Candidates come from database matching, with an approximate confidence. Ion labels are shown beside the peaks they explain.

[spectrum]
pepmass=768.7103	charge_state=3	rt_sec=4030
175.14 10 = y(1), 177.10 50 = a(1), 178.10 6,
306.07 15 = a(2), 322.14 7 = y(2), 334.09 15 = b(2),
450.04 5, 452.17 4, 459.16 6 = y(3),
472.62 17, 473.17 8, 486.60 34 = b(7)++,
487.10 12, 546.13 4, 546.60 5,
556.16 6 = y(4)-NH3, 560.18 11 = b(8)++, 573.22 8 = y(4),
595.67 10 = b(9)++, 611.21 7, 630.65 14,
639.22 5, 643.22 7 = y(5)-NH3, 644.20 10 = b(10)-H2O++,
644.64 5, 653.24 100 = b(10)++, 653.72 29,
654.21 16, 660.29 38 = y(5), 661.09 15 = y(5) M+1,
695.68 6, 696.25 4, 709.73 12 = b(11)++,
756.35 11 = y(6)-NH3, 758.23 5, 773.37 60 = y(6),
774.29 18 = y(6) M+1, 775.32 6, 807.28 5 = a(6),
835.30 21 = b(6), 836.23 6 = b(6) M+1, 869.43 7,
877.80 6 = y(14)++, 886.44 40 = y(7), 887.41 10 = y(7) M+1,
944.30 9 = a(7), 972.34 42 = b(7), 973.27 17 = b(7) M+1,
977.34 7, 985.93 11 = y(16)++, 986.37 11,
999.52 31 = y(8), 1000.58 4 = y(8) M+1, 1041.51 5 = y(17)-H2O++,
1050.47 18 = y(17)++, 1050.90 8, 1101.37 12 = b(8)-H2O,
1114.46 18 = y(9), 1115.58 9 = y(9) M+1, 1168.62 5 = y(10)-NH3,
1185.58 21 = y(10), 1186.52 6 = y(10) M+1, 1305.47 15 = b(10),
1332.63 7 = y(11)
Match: (+57.02)-FETDREHFADLLLSNHFR 80% / FE(+57.02)TDREHFADLLLSNHFR 5%

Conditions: Proteins were proteolysed with trypsin. Fragmented using HCD. Fragments were measured at unit resolution, so match them within 0.5 m/z.